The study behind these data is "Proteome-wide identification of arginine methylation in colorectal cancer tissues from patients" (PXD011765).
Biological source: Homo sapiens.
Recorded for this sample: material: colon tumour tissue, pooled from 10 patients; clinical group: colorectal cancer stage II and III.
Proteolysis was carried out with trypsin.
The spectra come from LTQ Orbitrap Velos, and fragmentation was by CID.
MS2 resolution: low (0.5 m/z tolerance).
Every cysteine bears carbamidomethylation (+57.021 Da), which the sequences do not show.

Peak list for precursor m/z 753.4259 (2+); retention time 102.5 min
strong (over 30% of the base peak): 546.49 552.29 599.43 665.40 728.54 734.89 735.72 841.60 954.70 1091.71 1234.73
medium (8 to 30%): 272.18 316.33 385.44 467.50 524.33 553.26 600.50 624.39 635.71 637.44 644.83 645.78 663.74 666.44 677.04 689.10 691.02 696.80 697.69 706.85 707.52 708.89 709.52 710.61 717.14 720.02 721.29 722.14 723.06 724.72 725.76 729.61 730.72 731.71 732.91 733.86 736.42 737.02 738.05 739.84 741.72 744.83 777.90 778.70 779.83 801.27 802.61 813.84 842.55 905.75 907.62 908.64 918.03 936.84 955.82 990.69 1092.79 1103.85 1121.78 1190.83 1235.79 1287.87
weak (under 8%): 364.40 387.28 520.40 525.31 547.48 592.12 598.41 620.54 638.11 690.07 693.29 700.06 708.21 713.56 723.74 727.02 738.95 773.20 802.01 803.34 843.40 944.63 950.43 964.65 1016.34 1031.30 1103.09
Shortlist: {"W[+31.9898]PVHLLETLLPR": "90%"}
Elemental formula: C71H112N18O18
Calculated monoisotopic mass: 1504.8402 Da
Bond coverage: 9 of 11
Precursor neutral mass: 1504.837 Da
Peaks accounted for:
272.18 y(2)
316.33 b(2)
385.44 y(3)
387.28 a(3)
524.33 a(4)
546.49 y(9)++
552.29 b(4)
553.26 b(4) iso1
599.43 y(5)
600.50 y(5) iso1
637.44 a(5)
665.40 b(5)
666.44 b(5) iso1
728.54 y(6)
729.61 y(6) iso1
841.60 y(7)
842.55 y(7) iso1
907.62 b(7)
908.64 b(7) iso1
954.70 y(8)
955.82 y(8) iso1
1091.71 y(9)
1092.79 y(9) iso1
1121.78 b(9)
1190.83 y(10)
1234.73 b(10)
1235.79 b(10) iso1
1287.87 y(11)